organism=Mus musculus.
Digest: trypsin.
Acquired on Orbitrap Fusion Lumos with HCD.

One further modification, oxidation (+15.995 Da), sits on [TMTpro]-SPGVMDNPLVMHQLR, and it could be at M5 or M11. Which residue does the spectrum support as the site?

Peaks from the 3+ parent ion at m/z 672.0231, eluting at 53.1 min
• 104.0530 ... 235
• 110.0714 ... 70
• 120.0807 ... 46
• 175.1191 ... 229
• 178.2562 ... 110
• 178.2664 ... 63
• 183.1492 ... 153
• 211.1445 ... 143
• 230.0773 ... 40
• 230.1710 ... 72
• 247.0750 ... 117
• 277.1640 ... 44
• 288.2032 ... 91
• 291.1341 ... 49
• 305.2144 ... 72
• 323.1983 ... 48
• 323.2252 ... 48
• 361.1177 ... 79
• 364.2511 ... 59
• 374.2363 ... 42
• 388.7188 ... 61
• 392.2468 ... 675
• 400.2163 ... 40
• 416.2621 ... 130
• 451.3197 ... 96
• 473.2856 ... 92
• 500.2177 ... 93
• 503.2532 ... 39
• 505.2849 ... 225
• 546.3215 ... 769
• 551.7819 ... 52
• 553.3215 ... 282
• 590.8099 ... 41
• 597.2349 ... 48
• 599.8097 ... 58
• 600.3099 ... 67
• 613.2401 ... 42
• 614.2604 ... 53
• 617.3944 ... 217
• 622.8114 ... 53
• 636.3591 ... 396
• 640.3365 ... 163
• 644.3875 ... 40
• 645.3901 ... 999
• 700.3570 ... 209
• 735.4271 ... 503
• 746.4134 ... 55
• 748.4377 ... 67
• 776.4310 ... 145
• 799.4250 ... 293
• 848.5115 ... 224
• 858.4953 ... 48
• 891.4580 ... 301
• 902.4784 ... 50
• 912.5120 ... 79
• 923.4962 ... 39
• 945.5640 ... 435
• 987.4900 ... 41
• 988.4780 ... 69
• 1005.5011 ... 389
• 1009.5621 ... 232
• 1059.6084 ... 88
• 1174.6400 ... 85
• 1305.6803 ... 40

The position is M11, as in [TMTpro]-SPGVMDNPLVM[Oxidation]HQLR. y6 at 799.4250, b6 at 891.4580 and b7 at 1005.5011 can be explained by M11 but not by M5.

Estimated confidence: near certain
Peak annotations: 175.12 -> y1, 288.20 -> y2, 416.26 -> y3, 553.32 -> y4, 277.16 -> y4++, 700.36 -> y5, 799.43 -> y6, 400.22 -> y6++, 912.51 -> y7, 1009.56 -> y8, 505.28 -> y8++, 392.25 -> b1, 546.32 -> b3, 645.39 -> b4, 776.43 -> b5, 891.46 -> b6, 1005.50 -> b7, 636.36 -> y5-CH4SO, 735.43 -> y6-CH4SO, 848.51 -> y7-CH4SO, 945.56 -> y8-CH4SO, 473.29 -> y8-CH4SO++, 1059.61 -> y9-CH4SO, 1174.64 -> y10-CH4SO, 1305.68 -> y11-CH4SO, 987.49 -> b7-H2O, 988.48 -> b7-NH3, 364.25 -> a1, 617.39 -> a4, 748.44 -> a5, 183.15 -> int. PL-CO, 211.14 -> int. PL, 230.08 -> int. DN, 247.08 -> int. MD, 361.12 -> int. MDN, 500.22 -> int. PGVMD, 614.26 -> int. PGVMDN, 104.05 -> M immonium, 110.07 -> H immonium, 305.21 -> cleaved tag